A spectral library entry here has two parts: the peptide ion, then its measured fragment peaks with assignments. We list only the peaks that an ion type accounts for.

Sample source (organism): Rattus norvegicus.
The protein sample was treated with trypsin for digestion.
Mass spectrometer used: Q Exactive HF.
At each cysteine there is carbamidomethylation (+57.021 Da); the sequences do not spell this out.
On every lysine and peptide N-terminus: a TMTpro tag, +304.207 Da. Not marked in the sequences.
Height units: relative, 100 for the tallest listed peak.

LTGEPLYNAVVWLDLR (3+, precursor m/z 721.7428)
705.410=100.0% (b4); 915.547=51.1% (b6); 801.461=48.2% (y6)
136.076=39.6% (imm. Y); 288.203=34.4% (y2); 702.394=27.2% (y5)
900.530=26.9% (y7); 1085.611=25.6% (y9); 1263.690=19.1% (b9)
971.567=15.2% (y8); 1248.674=13.9% (y10); 418.299=9.1% (b1)
677.415=8.9% (a4); 887.552=8.8% (a6); 576.368=8.8% (b3)
1078.611=8.2% (b7); 183.149=7.7% (internal PL-CO); 278.114=7.7% (internal YN)
519.346=7.4% (b2); 175.119=6.8% (y1); 211.144=5.2% (internal PL)
488.251=5.0% (internal PLYN); 285.154=4.8% (internal NAV); 516.314=4.6% (y4)
349.151=4.6% (internal YNA); 403.230=4.1% (y3); 559.288=4.1% (internal PLYNA)
1231.648=3.8% (y10-NH3); 897.536=3.3% (b6-H2O); 158.092=3.3% (y1-NH3)
159.092=3.2% (imm. W); 1192.654=3.1% (b8); 1068.585=3.0% (y9-NH3)
186.087=2.6% (internal NA); 1361.757=2.6% (y11); 271.175=2.6% (y2-NH3)
685.366=2.5% (y5-NH3); 558.357=2.4% (b3-H2O); 187.071=2.2% (internal GE)
Posterior probability: 99%

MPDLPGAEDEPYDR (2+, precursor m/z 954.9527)
436.255=100.0% (b1); 679.305=94.1% (y5); 550.262=69.0% (y4)
648.334=66.5% (b3); 175.119=49.3% (y1); 761.418=38.2% (b4)
408.260=37.0% (a1); 305.215=31.6% (whole tag); 794.334=16.9% (y6)
661.294=14.2% (y5-H2O); 533.236=12.4% (y4-NH3); 470.189=9.4% (internal PGAED)
136.076=8.1% (imm. Y)
Posterior probability: 99%

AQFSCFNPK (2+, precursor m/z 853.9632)
1706.917=100.0% (precursor); 548.373=92.8% (y2); 1159.552=62.1% (b7)
376.252=27.5% (b1); 504.311=22.6% (b2); 1045.510=20.9% (b6)
305.215=18.6% (whole tag); 651.379=17.5% (b3); 898.441=17.4% (b5)
662.416=15.6% (y3); 451.320=15.3% (y1); 1056.547=13.6% (y6)
738.411=13.5% (b4); 1131.558=12.7% (a7); 1017.515=11.2% (a6)
809.484=9.5% (y4); 348.257=9.3% (a1); 969.516=9.2% (y5)
1203.617=9.0% (y7); 623.384=8.6% (a3); 1331.676=7.3% (y8)
870.446=7.2% (a5)
Posterior probability: 99%

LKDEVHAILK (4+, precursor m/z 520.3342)
1193.739=100.0% (b5); 110.071=65.2% (imm. H); 1094.670=64.8% (b4)
1330.797=29.1% (b6); 564.404=29.0% (y2); 451.320=22.1% (y1)
1165.743=20.4% (a5); 965.627=16.1% (b3); 677.488=15.9% (y3)
748.525=13.7% (y4); 1401.834=12.5% (b7); 1302.802=10.5% (a6)
1066.675=5.9% (a4); 885.585=4.4% (y5); 209.103=3.3% (internal HA)
850.601=3.3% (b2); 305.214=2.9% (whole tag); 1514.919=2.3% (b8)
1373.840=2.3% (a7); 418.298=2.0% (b1)
Posterior probability: 99%

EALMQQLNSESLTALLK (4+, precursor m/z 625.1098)
618.378=100.0% (b3); 451.320=96.0% (y1); 564.404=68.0% (y2)
749.419=66.3% (b4); 1005.536=35.6% (b6); 877.477=33.0% (b5)
505.294=29.6% (b2); 1118.620=25.4% (b7); 677.489=22.5% (y3)
1248.741=17.1% (y9-NH3); 748.525=13.5% (y4); 849.572=9.8% (y5)
1319.696=9.4% (b9); 260.106=8.1% (internal MQ); 434.257=7.6% (b1)
1232.665=7.1% (b8); 590.383=7.0% (a3); 305.214=6.2% (whole tag)
257.125=6.1% (internal QQ); 1517.747=5.6% (b11-H2O)
Posterior probability: 99%